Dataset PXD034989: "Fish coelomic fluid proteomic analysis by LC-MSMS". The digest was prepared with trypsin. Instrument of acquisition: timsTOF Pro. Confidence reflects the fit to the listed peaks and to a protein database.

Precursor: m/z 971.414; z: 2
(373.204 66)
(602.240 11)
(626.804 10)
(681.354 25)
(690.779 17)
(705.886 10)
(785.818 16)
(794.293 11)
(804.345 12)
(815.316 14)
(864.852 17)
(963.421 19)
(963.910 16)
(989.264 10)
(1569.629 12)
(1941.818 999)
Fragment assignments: y3 373.204; b6 681.354; y7 804.345; b13 1569.629; parent 1941.818
Candidate sequences: {"LTVHTEC[Carbamidomethyl]HC[Carbamidomethyl]DC[Carbamidomethyl]GVPEK": "60%", "another sequence or form": "40%"}
Observed mass: 1940.813 Da